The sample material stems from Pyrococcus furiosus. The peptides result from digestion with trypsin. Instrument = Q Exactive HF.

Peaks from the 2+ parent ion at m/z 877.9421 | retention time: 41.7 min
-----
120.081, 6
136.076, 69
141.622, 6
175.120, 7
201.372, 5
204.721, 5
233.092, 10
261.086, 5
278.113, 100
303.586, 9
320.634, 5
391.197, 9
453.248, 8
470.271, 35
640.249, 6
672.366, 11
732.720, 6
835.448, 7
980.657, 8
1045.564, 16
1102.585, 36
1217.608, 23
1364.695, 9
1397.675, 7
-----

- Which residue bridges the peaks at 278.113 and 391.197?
  Spacing 113.084 -> leucine or isoleucine (L/I), residue mass 113.084.

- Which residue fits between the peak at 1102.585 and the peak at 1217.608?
  Gap 115.023: aspartate (D), residue mass 115.027.

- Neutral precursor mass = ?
  Take the m/z, subtract 1.00728, multiply what remains by 2, and you get 1753.870 Da.

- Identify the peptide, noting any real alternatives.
  YNLFDGPIYTTPPTR
Confidence in the match: 0.99

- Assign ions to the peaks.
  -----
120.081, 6 imm F
136.076, 69 imm Y
141.622, 6 unassigned
175.120, 7 y1
201.372, 5 unassigned
204.721, 5 unassigned
233.092, 10 unassigned
261.086, 5 b2-NH3
278.113, 100 b2
303.586, 9 unassigned
320.634, 5 unassigned
391.197, 9 b3
453.248, 8 y4-NH3
470.271, 35 y4
640.249, 6 unassigned
672.366, 11 y6
732.720, 6 unassigned
835.448, 7 unassigned
980.657, 8 unassigned
1045.564, 16 y9
1102.585, 36 y10
1217.608, 23 y11
1364.695, 9 unassigned
1397.675, 7 unassigned
-----

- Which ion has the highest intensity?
  It is b2 at m/z 278.113: the first 2 residues (YN), charge 1+.